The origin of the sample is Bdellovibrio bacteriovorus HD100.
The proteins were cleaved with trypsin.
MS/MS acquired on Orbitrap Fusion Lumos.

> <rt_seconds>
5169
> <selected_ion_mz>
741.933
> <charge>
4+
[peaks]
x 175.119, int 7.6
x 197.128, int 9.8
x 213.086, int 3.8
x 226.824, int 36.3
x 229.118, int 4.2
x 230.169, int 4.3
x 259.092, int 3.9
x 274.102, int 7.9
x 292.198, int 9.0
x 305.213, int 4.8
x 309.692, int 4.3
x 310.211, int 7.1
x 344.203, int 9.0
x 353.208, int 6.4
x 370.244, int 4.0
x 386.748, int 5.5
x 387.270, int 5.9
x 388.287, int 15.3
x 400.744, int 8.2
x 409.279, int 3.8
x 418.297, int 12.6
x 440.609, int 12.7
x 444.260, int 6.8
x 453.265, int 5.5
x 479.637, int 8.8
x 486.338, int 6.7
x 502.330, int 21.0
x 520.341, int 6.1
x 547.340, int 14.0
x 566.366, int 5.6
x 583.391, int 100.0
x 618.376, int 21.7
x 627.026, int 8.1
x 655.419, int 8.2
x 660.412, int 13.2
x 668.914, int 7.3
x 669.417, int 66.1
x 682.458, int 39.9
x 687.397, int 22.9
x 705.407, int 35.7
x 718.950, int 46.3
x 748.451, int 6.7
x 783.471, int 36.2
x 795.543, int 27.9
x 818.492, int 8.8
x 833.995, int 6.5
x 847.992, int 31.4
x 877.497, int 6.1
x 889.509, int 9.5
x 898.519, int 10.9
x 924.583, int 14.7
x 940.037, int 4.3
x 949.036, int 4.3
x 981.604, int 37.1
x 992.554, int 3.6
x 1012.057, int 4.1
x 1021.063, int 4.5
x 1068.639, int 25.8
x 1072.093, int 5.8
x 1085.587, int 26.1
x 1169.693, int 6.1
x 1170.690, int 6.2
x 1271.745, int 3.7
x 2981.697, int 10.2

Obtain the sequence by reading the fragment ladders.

Precursor: m/z 741.933; charge: 4+; neutral mass: 2963.703 Da.

For the y series, read from the C-terminus and start from water plus a proton (19.018):
y1 175.119: +156.101 = R
y3 387.270: +212.151 = possibly L/I + V (order not shown)
y4 486.338: +99.068 = V
y5 583.391: +97.053 = P
y6 682.458: +99.067 = V
y7 795.543: +113.085 = L/I
y8 924.583: +129.040 = E
y9 981.604: +57.021 = G
y10 1068.639: +87.035 = S
y11 1169.693: +101.054 = T
Gap between the last y ion and the whole peptide (MH+): 1795.02 = residues left unassigned

b series | from N-terminus | start H+ (1.007):
b1 418.297: +417.290 = L/I with the terminal +304.21
b2 547.340: +129.043 = E
b3 618.376: +71.036 = A
b4 705.407: +87.031 = S
b5 818.492: +113.085 = L/I

b 818.492 plus y 1169.693 differs from the neutral mass plus two protons by 977.53 = residues left unassigned

Putting the steps together: [TMTpro]-LEASL(977.53 Da)TSGELVPV(212.151 Da)R. This is not a full sequence. Mass does not tell L from I, so L stands for either.

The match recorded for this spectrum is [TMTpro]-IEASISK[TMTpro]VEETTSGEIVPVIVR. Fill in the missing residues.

Gap 977.53 -> SK[TMTpro]VEET (977.535)
Gap 212.151 -> IV (212.152)
The peptide's calculated mass is 2963.704 Da.

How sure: almost certain, 99%
Peak assignments: {"y1+": 175.119, "y3+": 387.270, "y4+": 486.338, "y5+": 583.391, "y5++": 292.198, "y6+": 682.458, "y7+": 795.543, "y8+": 924.583, "y9+": 981.604, "y10+": 1068.639, "y11+": 1169.693, "y16+++": 687.397, "b1+": 418.297, "b2+": 547.340, "b3+": 618.376, "b4+": 705.407, "b5+": 818.492, "b7++": 669.417, "b8++": 718.950, "b9++": 783.471, "b10++": 847.992, "b11++": 898.519, "b12++": 949.036, "b13++": 992.554, "b14++": 1021.063, "b15++": 1085.587, "y3-NH3+": 370.244, "y5-NH3+": 566.366, "b7-H2O++": 660.412, "b11-H2O++": 889.509, "b12-H2O++": 940.037, "b14-H2O++": 1012.057, "int. VP": 197.128, "int. VE": 229.118, "int. EE": 259.092, "int. SGE": 274.102, "int. IVP": 310.211, "int. IVPV": 409.279, "int. SK[TMTpro]-H2O": 502.330, "int. SK[TMTpro]": 520.341, "int. SK[TMTpro]VE": 748.451, "intact tag": 305.213, "y11+ isotope": 1170.690}